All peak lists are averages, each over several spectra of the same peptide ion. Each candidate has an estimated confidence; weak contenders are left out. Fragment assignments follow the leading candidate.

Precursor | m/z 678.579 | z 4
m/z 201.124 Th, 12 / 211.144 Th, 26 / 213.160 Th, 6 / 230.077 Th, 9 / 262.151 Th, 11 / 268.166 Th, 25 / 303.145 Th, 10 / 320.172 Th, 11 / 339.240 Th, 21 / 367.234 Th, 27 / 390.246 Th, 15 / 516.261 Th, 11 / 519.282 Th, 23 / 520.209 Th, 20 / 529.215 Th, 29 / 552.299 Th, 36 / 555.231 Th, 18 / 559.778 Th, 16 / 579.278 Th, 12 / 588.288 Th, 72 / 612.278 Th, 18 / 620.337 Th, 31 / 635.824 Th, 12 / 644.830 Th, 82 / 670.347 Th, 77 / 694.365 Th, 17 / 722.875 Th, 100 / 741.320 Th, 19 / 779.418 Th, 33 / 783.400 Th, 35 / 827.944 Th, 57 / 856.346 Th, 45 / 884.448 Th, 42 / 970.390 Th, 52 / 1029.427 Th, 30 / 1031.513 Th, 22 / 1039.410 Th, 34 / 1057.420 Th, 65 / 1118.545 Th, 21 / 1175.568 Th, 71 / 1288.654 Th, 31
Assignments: internal-PL at 211.144; internal-VI at 213.160; internal-DN at 230.077; y2 at 262.151; internal-PLG at 268.166; b2-NH3 at 303.145; b2 at 320.172; internal-PLGV at 367.234; y3 at 390.246; y8 2+ at 516.261; b8-H2O 2+ at 520.209; b8 2+ at 529.215; y15 3+ at 552.299; y9 2+ at 559.778; y10-H2O 2+ at 579.278; y10 2+ at 588.288; b4 at 612.278; y5 at 620.337; y11-H2O 2+ at 635.824; y11 2+ at 644.830; y12 2+ at 694.365; y13 2+ at 722.875; b5 at 741.320; y14 2+ at 779.418; y6 at 783.400; y15 2+ at 827.944; b6 at 856.346; y7 at 884.448; b7 at 970.390; a8 at 1029.427; y8 at 1031.513; b8-H2O at 1039.410; b8 at 1057.420; y9 at 1118.545; y10 at 1175.568; y11 at 1288.654
Assignment: YRYEEDNSPLGVIGSFTYTEKSR, probability 0.99
Modified residues: none | Intensity explained: 88% | From protein: Outer membrane protein X (ompX, P0A917) | Residues: 51-73 | Protein's organism: Escherichia coli

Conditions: Derived from Escherichia coli. Fragment ions were generated by HCD.